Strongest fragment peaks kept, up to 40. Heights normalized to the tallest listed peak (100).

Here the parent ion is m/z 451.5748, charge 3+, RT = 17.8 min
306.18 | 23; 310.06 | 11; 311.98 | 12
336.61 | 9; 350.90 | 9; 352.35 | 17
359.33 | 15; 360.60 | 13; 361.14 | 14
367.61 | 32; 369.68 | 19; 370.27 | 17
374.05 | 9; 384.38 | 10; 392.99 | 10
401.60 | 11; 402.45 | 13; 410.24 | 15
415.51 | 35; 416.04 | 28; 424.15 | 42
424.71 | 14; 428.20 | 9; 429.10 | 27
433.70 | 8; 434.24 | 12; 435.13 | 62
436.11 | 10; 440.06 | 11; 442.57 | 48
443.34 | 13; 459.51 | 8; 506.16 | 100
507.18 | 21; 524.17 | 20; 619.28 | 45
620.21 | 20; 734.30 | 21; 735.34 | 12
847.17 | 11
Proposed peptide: LAHVQGQLAEMR [0.99]
Mods: none
Formula: C57H97N19O17S
Mass error: -0.4 ppm
Backbone bonds with an ion: 5 of 11
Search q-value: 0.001
Neutral mass: 1351.703 Da
Matched peaks: 306.18 -> y2 +MR; 435.13 -> y3 +E; 506.16 -> y4 +A; 619.28 -> y5 +L; 310.06 -> y5^2; 374.05 -> y6^2 +Q; 734.30 -> b7; 367.61 -> b7^2; 424.15 -> b8^2 +L; 524.17 -> b10^2 +AE; 436.11 -> y3+i; 507.18 -> y4+i; 735.34 -> b7+i

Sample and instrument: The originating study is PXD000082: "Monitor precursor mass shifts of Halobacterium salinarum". Species listed for the study: Halobacterium salinarum and Homo sapiens. Cells lysed; gas vesicles removed by flotation and ultracentrifugation (GV-depleted lysate); proteins trypsin-digested, C18 spin-column cleanup; LC-MS/MS on LTQ-Orbitrap XL, SEQUEST search. Experimental condition: strain: NRC-1; material: gas vesicle-depleted cell lysate; medium: complex Halobacterium medium with trace metals (CM+). Enzyme: trypsin. Fragmentation was carried out by CID. Fragments were measured at unit resolution, so match them within 0.5 m/z.